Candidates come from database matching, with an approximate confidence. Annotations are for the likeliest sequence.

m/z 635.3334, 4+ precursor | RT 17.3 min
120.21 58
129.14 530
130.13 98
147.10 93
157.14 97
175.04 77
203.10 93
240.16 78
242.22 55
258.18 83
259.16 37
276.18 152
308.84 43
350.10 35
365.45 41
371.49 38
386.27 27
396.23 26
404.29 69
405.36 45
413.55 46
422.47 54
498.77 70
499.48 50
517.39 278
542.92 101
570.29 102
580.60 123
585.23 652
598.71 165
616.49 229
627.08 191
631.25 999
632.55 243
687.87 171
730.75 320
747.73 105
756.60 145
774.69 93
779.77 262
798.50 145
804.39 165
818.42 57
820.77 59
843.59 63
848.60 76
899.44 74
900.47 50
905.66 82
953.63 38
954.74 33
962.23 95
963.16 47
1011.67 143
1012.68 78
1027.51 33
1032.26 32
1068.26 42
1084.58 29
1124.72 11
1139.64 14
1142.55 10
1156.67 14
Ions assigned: 120.21 imm F | 129.14 y1-H2O | 147.10 y1 | 175.04 a2 | 203.10 b2 | 258.18 y2-H2O | 276.18 y2 | 308.84 y5^2+ | 350.10 b3 | 365.45 y6^2+ | 386.27 y3-H2O | 404.29 y3 | 422.47 y7^2+ | 517.39 y4 | 616.49 y5 | 631.25 prec-H2O^4+ | 687.87 y17^3+ | 730.75 y18^3+ | 756.60 y13^2+ | 779.77 y19^3+ | 798.50 b20^3+ | 820.77 y14^2+ | 843.59 y7 | 848.60 b14^2+ | 899.44 b7 | 900.47 b7 iso1 | 905.66 b15^2+ | 962.23 b16^2+ | 1011.67 y9 | 1012.68 y9 iso1 | 1027.51 b8 | 1068.26 b18^2+ | 1156.67 b9
Interpretation: SDFKEYEKEQDKPANLVLKEK (0.99)
Chemical formula: C113H180N28O38 | Calculated monoisotopic mass: 2537.3013 Da | Mass error: +1.2 ppm | Protein's organism: Mus musculus | Neutral mass: 2537.304 Da

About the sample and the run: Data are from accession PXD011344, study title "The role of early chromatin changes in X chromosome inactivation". The sample is from Mus musculus. Recorded for this sample: strain: TX1072 female embryonic stem cell line or derived clone; material: embryonic stem cell nuclear extract; extract: anti-FLAG immunoprecipitation, on-bead digest. Protease used: trypsin. Recorded with HCD fragmentation (instrument: Orbitrap Fusion). The fragment scans are low resolution (about ±0.5 m/z).